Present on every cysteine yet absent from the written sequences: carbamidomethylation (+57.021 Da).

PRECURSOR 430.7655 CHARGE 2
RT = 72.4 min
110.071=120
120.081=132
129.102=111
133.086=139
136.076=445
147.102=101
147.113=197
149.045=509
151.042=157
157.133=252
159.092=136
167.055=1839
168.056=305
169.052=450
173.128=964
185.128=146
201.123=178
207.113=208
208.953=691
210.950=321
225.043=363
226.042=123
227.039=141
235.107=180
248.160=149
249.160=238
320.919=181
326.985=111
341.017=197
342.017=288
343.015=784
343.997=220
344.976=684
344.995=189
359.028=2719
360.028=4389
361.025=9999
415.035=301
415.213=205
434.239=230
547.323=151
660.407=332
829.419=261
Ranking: {"SIILWTK": "90%"}
Chemical formula: C42H69N9O10
Precursor error: -0.3 ppm
Explained intensity: 8%
Protein match: Phospholipase A2-activating protein (Contains WD40 repeats) (A0A0F7SR46)
Protein positions: 182-188
Order not shown by the fragments: S1-I2
Explained peaks: [(129.10, "y1-18"), (147.11, "y1"), (159.09, "Imm-W"), (173.13, "a2"), (201.12, "b2"), (248.16, "y2"), (434.24, "y3"), (547.32, "y4"), (660.41, "y5")]

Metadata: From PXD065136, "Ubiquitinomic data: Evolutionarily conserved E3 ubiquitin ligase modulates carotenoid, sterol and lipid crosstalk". This one is from Phaffia rhodozyma. Experimental condition: strain: CBS 6938; genotype: wild type; material: cells; time: 12 h culture; extract: K-ε-GG ubiquitin remnant peptide enrichment. The digesting enzyme was trypsin. Fragmentation was carried out by HCD, with Q Exactive HF-X as the instrument.